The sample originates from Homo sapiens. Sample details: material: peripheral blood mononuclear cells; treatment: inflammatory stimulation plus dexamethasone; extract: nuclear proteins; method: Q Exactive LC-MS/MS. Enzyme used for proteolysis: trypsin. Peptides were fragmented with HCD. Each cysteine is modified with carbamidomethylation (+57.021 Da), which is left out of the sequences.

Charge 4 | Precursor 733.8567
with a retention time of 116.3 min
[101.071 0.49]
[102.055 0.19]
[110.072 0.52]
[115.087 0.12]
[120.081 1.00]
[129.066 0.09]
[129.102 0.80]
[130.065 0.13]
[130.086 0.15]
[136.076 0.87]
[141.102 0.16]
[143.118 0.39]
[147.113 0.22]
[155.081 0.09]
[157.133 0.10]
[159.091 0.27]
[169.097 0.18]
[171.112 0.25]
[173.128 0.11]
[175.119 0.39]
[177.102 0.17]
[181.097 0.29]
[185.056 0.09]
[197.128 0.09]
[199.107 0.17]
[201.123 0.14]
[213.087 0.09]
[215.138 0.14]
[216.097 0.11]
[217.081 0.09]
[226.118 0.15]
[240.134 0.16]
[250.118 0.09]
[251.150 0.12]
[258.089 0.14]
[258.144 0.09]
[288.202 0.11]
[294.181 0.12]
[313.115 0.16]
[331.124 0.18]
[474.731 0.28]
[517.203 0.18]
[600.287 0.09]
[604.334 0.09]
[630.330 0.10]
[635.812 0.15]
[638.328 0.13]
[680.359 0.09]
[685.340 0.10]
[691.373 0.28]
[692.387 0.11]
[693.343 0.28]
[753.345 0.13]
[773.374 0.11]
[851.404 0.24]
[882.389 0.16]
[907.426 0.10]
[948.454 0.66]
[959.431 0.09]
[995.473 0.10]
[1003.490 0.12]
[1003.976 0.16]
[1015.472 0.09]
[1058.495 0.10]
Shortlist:
1) N[+0.9840]SQWVPTLPNSSHHLDAVPCSTTINR, likely, 75%
2) NSQ[+0.9840]WVPTLPNSSHHLDAVPCSTTINR, unlikely, 10%
Taxon: Homo sapiens | Neutral mass: 2931.398 Da
Annotation for the leading candidate: 175.119 = y1, 691.373 = y6, 851.404 = y7, 948.454 = y8, 474.731 = y8++, 331.124 = b3, 517.203 = b4, 185.056 = b2-H2O, 313.115 = b3-H2O, 101.071 = imm(Q), 110.072 = imm(H), 159.091 = imm(W)